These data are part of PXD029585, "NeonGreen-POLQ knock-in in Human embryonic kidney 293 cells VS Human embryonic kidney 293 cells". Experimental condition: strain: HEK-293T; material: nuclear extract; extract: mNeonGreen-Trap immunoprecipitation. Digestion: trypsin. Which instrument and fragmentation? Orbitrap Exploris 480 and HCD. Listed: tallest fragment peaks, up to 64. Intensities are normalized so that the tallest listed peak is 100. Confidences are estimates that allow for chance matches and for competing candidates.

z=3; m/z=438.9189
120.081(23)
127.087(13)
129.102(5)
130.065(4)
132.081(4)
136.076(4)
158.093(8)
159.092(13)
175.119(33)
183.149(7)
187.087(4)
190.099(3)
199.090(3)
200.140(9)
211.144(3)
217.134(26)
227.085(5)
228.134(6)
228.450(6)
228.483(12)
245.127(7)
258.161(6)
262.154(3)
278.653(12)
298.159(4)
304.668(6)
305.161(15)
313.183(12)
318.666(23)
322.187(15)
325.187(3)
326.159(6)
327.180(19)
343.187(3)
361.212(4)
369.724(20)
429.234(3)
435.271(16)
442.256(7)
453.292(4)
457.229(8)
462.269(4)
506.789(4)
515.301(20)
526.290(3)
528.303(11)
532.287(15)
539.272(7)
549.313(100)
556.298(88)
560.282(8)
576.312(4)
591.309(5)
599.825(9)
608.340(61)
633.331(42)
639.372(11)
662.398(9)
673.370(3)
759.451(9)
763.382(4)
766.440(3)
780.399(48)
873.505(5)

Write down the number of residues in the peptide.
Peptide length = 10 residues.

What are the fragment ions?
175.119  y1
322.187  y2
435.271  y3
549.313  y4
662.398  y5
759.451  y6
515.301  y8++
608.340  y9++
442.256  b3
556.298  b4
278.653  b4++
327.180  b5++
766.440  b6
158.093  y1-NH3
305.161  y2-NH3
532.287  y4-NH3
506.789  y8-NH3++
599.825  y9-NH3++
539.272  b4-NH3
318.666  b5-NH3++
258.161  a2
528.303  a4
183.149  internal PL-CO
200.140  internal LN-CO
211.144  internal PL
228.134  internal LN
325.187  internal NPL
343.187  internal WR
457.229  internal WRN
120.081  Imm-F
159.092  Imm-W

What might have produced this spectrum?
VWRNPLNLFR (near certain)

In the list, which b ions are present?
b3, b4, b5 and b6.

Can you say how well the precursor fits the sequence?
Expected m/z 438.9192; deviation -0.6 ppm.